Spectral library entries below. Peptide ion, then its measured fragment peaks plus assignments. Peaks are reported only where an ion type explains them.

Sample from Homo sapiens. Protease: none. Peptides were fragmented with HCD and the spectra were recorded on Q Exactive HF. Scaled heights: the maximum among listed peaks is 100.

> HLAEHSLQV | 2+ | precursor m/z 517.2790
72.082 [41] [V immonium]
84.045 [17] [E-H2O immonium]
86.097 [100] [L/I immonium]
101.072 [25] [Q immonium]
102.056 [7] [E immonium]
110.072 [65] [H immonium]
118.087 [5] [y1]
173.093 [4] [internal AE-CO]
173.129 [10] [internal SL-CO]
183.113 [7] [internal SL-H2O]
201.087 [4] [internal AE]
201.124 [11] [internal SL]
223.156 [24] [a2]
228.135 [26] [y2-H2O]
229.119 [23] [y2-NH3]
242.151 [8] [internal LQ]
246.146 [11] [y2]
251.151 [23] [b2]
294.649 [23] [b5(2+)]
329.160 [31] [b6-H2O(2+)]
338.147 [4] [internal AEH]
338.165 [44] [b6(2+)]
385.702 [12] [b7-H2O(2+)]
394.707 [12] [b7(2+)]
425.179 [4] [internal AEHS]
451.232 [9] [b4]
458.737 [16] [b8(2+)]
588.292 [6] [b5]
657.312 [6] [b6-H2O]
675.323 [10] [b6]
760.412 [4] [a7]
770.397 [5] [b7-H2O]
788.407 [6] [b7]
ID confidence: firm, 99%

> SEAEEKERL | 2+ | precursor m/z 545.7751
84.045 [10] [E-H2O immonium]
84.082 [100] [K-NH3 immonium]
86.097 [14] [L/I immonium]
101.108 [6] [K immonium]
102.056 [11] [E immonium]
132.102 [6] [y1]
173.093 [14] [internal EA-CO]
189.088 [74] [a2]
201.088 [20] [internal EA]
217.083 [82] [b2]
270.108 [6] [b3-H2O]
288.120 [24] [b3]
288.203 [11] [y2]
328.690 [6] [y5-H2O(2+)]
393.213 [16] [y6-H2O(2+)]
402.218 [5] [y6(2+)]
417.164 [5] [b4]
417.247 [14] [y3]
437.737 [75] [y7(2+)]
480.226 [12] [b8(2+)]
493.251 [9] [y8-H2O(2+)]
502.256 [12] [y8(2+)]
528.313 [10] [y4-NH3]
536.769 [14] [p-H2O(2+)]
674.386 [34] [y5]
785.418 [4] [y6-H2O]
803.428 [29] [y6]
874.466 [49] [y7]
ID confidence: firm, 99%

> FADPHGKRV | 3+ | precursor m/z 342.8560
72.082 [3] [V immonium]
84.082 [5] [K-NH3 immonium]
110.072 [9] [H immonium]
120.081 [100] [F immonium]
159.077 [2] [internal AD-CO]
187.072 [2] [internal AD]
191.119 [10] [a2]
207.125 [3] [internal PH-CO]
219.114 [7] [b2]
235.120 [8] [internal PH]
298.686 [30] [y5(2+)]
334.141 [4] [b3]
347.213 [41] [y6(2+)]
402.284 [1] [y3]
404.726 [2] [y7(2+)]
440.245 [6] [y8(2+)]
459.305 [16] [y4]
596.365 [6] [y5]
693.418 [2] [y6]
ID confidence: firm, 99%

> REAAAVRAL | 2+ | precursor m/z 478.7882
72.082 [44] [V immonium]
84.045 [24] [E-H2O immonium]
86.097 [97] [L/I immonium]
102.056 [16] [E immonium]
112.088 [15] [R-NH3 immonium]
132.102 [30] [y1]
203.140 [15] [y2]
241.130 [8] [b5-H2O(2+)]
269.126 [9] [b2-NH3]
286.152 [13] [b2]
342.215 [10] [y3-NH3]
369.207 [8] [b7-NH3(2+)]
377.721 [47] [b7(2+)]
404.726 [9] [b8-NH3(2+)]
413.239 [7] [b8(2+)]
428.227 [5] [b4]
470.275 [100] [p-NH3(2+)]
499.264 [24] [b5]
570.339 [6] [a6]
598.331 [13] [b6]
600.385 [6] [y6]
671.424 [13] [y7]
737.408 [12] [b7-NH3]
800.464 [17] [y8]
808.445 [6] [b8-NH3]
ID confidence: firm, 99%